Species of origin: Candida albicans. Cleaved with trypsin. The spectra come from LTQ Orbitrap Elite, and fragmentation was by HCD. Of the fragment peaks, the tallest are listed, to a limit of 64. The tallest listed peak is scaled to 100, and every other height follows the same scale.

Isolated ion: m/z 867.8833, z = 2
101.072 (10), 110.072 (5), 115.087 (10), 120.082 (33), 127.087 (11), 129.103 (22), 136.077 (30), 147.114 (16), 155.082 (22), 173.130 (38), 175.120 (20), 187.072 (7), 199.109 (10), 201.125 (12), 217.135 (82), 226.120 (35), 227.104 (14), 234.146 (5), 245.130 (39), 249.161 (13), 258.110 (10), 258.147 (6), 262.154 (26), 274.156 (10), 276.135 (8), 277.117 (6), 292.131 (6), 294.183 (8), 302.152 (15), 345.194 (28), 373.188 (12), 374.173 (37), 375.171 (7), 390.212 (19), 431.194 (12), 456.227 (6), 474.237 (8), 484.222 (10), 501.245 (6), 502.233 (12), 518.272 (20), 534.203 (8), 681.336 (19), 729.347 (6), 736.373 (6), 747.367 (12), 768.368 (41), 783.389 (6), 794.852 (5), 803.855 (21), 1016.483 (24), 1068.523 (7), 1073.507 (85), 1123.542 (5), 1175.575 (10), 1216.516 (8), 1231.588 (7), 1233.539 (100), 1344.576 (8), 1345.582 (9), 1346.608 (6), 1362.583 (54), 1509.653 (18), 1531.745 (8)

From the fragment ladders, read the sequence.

The precursor has m/z 867.8833 and charge 2+, which gives a neutral mass of 1733.752 Da.

y series, C-terminal residue first, counted from water plus a proton (19.018):
y1 175.120: +156.102 = R
y2 262.154: +87.034 = S
y3 390.212: +128.058 = Q
y4 518.272: +128.060 = Q
y5 681.336: +163.064 = Y
y6 768.368: +87.032 = S
y8 1016.483: +248.115 = a gap, perhaps F + T
y9 1073.507: +57.024 = G
y10 1233.539: +160.032 = C(+57.02)
y11 1362.583: +129.044 = E
y12 1509.653: +147.070 = F
Beyond the last y ion, up to the whole peptide (MH+): 225.11 = a gap, perhaps P + Q

The b series goes from the N-terminus, and its starting value is a proton (1.007):
b(n) 226.120: +225.113 = a gap, perhaps P + Q
b(n) 373.188: +147.068 = F
b(n) 502.233: +129.045 = E

Combined: [gap 225.113]FEC(cam)G[gap 248.115]SYQQSR. These steps give only the mass of each gap.

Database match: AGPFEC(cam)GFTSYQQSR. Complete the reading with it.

Gap 225.113 -> AGP (225.111)
Gap 248.115 -> FT (248.116)
Peptide mass: 1733.747 Da (calculated).

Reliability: very strong
Fragment ions: 101.07: a2 | 120.08: immonium F | 127.09: internal GP-CO | 136.08: immonium Y | 155.08: internal GP | 175.12: y1 | 217.14: internal PF-CO | 226.12: b3 | 245.13: internal PF | 262.15: y2 | 292.13: internal YQ | 302.15: internal GPF | 345.19: a4 | 373.19: b4 | 374.17: internal PFE | 390.21: y3 | 431.19: internal GPFE | 474.24: a5 | 484.22: b5-H2O | 501.25: y4-NH3 | 502.23: b5 | 518.27: y4 | 534.20: internal PFEC(cam) | 681.34: y5 | 768.37: y6 | 794.85: y13-H2O^2+ | 803.86: y13^2+ | 1016.48: y8 | 1073.51: y9 | 1216.52: y10-NH3 | 1233.54: y10 | 1344.58: y11-H2O | 1345.58: y11-H2O iso1 | 1362.58: y11 | 1509.65: y12